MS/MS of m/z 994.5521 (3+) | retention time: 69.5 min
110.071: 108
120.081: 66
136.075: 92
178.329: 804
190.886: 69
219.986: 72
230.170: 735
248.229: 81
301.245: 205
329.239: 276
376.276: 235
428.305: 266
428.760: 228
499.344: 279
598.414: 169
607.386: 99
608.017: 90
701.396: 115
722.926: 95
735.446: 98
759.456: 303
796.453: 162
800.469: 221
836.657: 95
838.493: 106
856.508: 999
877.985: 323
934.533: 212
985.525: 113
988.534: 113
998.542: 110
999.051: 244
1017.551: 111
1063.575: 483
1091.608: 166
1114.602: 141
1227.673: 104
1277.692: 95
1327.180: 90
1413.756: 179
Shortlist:
* (tmt)-VVAVSDGETK(tmt)FYLEEPPGTQK(tmt)	99%
Modified residues: a TMT 6/10/11-plex tag on the N-terminus, a TMT 6/10/11-plex tag on K10 and a TMT 6/10/11-plex tag on K21
Calculated mass: 2980.6366 Da
Backbone bonds with an ion: 14 of 20
Neutral mass: 2980.634 Da
Stretches of unproven order: S5-D6, G7-E8, T9-K10, P17-Q20
Identified fragments: 120.081 -> Imm-F | 136.075 -> Imm-Y | 230.170 -> tag ion | 301.245 -> a1 | 329.239 -> b1 | 376.276 -> y1 | 428.305 -> b2 | 428.760 -> y6^2+ | 499.344 -> b3 | 598.414 -> b4 | 722.926 -> b10^2+ | 759.456 -> y5 | 796.453 -> b11^2+ | 800.469 -> b6 | 838.493 -> y6-H2O | 856.508 -> y6 | 877.985 -> b12^2+ | 934.533 -> b13^2+ | 988.534 -> parent-H2O^3+ | 998.542 -> y13^2+ | 999.051 -> b14^2+ | 1063.575 -> b15^2+ | 1091.608 -> y15^2+ | 1114.602 -> y8 | 1227.673 -> y9 | 1277.692 -> y19^2+

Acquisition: Sample origin: Homo sapiens. Sample conditions: material: cultured cells. Protease for the digest: trypsin. Acquired on Orbitrap Fusion Lumos with HCD.